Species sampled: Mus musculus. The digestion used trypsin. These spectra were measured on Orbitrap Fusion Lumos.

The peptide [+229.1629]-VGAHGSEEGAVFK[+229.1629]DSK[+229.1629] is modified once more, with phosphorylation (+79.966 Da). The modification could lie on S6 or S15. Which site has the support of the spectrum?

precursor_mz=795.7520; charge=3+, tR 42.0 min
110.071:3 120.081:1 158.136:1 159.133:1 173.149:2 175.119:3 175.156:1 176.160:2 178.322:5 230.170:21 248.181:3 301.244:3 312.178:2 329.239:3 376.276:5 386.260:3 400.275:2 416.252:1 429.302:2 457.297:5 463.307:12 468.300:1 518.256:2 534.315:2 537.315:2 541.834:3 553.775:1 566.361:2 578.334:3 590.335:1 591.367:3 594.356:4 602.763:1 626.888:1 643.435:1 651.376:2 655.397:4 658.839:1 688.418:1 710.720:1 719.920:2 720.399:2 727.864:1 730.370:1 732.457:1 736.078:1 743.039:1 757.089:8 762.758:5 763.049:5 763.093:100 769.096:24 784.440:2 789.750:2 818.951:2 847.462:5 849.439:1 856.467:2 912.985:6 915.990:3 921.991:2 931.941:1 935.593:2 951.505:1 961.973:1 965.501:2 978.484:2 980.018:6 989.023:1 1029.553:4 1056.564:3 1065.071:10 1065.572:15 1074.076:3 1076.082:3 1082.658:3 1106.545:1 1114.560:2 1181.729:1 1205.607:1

y2 at 463.307, y3 at 578.334 and y8++ at 655.397 will fit S6 but will not fit S15. Result: site S6, [+229.1629]-VGAHGS[+79.9663]EEGAVFK[+229.1629]DSK[+229.1629].

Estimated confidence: 99%
Peak annotations: 110.071 -> immonium H | 120.081 -> immonium F | 230.170 -> tag ion | 301.244 -> a1 | 329.239 -> b1 | 376.276 -> y1 | 386.260 -> b2 | 429.302 -> a3 | 457.297 -> b3 | 463.307 -> y2 | 468.300 -> y4++ | 518.256 -> b9-H3PO4++ | 541.834 -> y5++ | 553.775 -> b10-H3PO4++ | 566.361 -> a4 | 578.334 -> y3 | 591.367 -> y6++ | 594.356 -> b4 | 602.763 -> b10++ | 626.888 -> y7++ | 651.376 -> b5 | 655.397 -> y8++ | 719.920 -> y9++ | 720.399 -> b6-H3PO4 | 763.093 -> prec-H3PO4+++ | 784.440 -> y10++ | 789.750 -> prec-H2O+++ | 818.951 -> y11-H3PO4++ | 847.462 -> y12-H3PO4++ | 849.439 -> b7-H3PO4 | 912.985 -> b14-H3PO4++ | 915.990 -> y13-H3PO4++ | 935.593 -> y4 | 951.505 -> y14-H3PO4++ | 961.973 -> b14++ | 978.484 -> b8-H3PO4 | 980.018 -> y15-H3PO4++ | 1082.658 -> y5 | 1106.545 -> b10-H3PO4 | 1181.729 -> y6 | 1205.607 -> b11-H3PO4